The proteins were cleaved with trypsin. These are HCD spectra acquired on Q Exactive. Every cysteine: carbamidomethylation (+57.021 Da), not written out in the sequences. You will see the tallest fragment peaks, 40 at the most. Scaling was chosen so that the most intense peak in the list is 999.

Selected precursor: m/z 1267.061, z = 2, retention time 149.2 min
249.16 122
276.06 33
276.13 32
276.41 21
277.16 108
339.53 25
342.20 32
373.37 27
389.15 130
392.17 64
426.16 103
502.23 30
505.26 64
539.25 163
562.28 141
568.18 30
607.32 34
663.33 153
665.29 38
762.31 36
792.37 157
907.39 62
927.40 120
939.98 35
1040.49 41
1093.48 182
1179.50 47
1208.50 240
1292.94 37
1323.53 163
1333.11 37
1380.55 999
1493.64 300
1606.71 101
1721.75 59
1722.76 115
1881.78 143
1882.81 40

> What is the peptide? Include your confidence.
LYFDLCDLIGDDWDETGLGCR (confidence 0.99)

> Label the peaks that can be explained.
392.17  y3
505.26  y4
562.28  y5
663.33  y6
792.37  y7
907.39  y8
1093.48  y9
1208.50  y10
1323.53  y11
1380.55  y12
1493.64  y13
1606.71  y14
1721.75  y15
1881.78  y16
277.16  b2
539.25  b4
927.40  b7
1040.49  b8
249.16  a2
276.06  internal CD
342.20  internal DLI
389.15  internal DLC
426.16  internal YFD
502.23  internal LCDL
1722.76  y15 iso1

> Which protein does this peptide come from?
MLV-related proviral Env polyprotein (P10404), residues 73 to 93; number of other genes with the same peptide: 6.

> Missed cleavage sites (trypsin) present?
No missed cleavages.

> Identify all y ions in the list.
y3, y4, y5, y6, y7, y8, y9, y10, y11, y12, y13, y14, y15 and y16.

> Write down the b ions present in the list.
b2, b4, b7 and b8.